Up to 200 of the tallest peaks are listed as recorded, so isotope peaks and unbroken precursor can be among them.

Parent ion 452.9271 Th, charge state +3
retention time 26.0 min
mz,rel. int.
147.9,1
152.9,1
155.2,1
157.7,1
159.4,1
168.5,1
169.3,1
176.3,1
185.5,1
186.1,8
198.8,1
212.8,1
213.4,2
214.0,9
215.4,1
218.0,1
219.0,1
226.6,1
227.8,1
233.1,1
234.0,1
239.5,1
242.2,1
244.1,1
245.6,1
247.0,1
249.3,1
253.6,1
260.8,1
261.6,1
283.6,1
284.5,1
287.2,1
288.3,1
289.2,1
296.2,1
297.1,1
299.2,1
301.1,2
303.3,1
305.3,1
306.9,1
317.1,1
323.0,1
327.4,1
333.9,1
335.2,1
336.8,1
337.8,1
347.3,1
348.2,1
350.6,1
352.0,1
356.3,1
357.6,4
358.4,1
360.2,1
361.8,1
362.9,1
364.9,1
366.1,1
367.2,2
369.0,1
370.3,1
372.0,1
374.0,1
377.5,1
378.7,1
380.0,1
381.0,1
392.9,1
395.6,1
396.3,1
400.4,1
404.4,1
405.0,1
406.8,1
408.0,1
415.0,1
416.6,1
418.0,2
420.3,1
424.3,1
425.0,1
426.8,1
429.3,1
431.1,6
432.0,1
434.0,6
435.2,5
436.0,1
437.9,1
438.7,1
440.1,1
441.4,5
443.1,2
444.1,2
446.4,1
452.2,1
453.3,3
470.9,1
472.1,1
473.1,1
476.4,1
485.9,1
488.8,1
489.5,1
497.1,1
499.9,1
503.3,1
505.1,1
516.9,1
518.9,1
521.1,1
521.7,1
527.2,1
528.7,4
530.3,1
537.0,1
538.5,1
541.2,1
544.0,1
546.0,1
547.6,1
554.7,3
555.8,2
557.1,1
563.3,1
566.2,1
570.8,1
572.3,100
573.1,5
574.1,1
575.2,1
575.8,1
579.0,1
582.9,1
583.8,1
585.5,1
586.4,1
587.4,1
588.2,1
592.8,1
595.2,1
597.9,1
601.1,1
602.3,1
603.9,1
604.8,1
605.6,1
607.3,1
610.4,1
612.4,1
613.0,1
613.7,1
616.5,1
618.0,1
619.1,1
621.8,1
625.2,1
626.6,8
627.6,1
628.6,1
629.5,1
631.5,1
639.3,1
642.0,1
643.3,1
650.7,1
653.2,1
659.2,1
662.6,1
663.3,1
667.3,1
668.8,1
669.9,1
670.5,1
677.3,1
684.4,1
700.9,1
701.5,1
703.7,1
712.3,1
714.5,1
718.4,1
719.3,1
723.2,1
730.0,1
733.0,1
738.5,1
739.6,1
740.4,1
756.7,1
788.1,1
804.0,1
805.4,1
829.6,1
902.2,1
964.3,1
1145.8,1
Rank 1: NVSINDIKLANR
Confidence in the match: 99%
Lower-ranked matches: nothing close
Modifications: none; Precursor error: +5.4 ppm; Explained intensity: 46%; Source protein: Homoserine dehydrogenase (C8U37_10196, A0A2T5IR10); Residues: 232-243; Taxon: Trichococcus patagoniensis; Measured neutral mass: 1355.759 Da; Order taken from the database: N1-V2, I4-D6, I7-K8, L9-R12
Fragment matches: 357.6 is y6++ | 528.7 is y9++ | 572.3 is y10++ | 214.0 is b2+ | 443.1 is b8++ | 186.1 is a2+

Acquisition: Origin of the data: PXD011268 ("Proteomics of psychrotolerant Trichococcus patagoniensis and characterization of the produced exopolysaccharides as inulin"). The sample was obtained from Trichococcus patagoniensis. The sample: strain: DSM 18806T; material: cells; treatment: growth at 0 °C; extract: French press lysate, in-gel tryptic digest; fraction: gel slice c. Digestion was done with trypsin. Mass spectrometer: LTQ Orbitrap. Fragmentation method: CID. Low-resolution MS/MS; allow 0.5 m/z on fragment masses.